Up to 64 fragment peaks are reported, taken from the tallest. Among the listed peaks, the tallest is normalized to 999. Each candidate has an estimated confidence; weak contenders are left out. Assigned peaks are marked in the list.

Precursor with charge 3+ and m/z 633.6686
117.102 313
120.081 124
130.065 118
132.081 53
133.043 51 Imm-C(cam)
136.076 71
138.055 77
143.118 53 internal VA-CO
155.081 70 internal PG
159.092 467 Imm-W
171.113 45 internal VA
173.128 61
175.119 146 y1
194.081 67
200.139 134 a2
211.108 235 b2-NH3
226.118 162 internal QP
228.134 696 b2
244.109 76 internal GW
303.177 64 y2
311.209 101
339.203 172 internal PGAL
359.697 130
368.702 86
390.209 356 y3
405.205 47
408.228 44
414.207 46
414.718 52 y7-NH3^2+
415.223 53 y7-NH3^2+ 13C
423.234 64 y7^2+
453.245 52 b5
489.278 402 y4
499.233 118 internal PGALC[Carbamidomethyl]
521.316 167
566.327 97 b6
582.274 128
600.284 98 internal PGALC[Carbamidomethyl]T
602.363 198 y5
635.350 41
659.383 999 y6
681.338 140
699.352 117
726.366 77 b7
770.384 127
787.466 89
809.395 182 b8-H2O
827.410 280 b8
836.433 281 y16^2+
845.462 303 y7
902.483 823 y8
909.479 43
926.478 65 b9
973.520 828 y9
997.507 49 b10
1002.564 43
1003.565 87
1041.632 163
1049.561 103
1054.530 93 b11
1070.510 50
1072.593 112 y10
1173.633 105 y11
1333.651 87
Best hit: VQPGALC[Carbamidomethyl]TVAGWGLVSQR
Probability correct: 0.99
Not ruled out: none found
Modifications: carbamidomethylation on C7
Calculated mass: 1897.9833 Da
Mass error: +0.4 ppm
Share of listed intensity explained: 75%
From protein: Cathepsin G (Ctsg, P17977)
Residues: 137-154
Organism: Rattus norvegicus
Precursor neutral mass: 1897.984 Da

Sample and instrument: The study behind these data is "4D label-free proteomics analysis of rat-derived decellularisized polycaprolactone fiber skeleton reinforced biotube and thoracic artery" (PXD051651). Taxon: Rattus norvegicus. Conditions of this sample: material: decellularized polycaprolactone fiber reinforced biotube. Peptides were produced with trypsin as the protease. These are HCD spectra acquired on Orbitrap Fusion.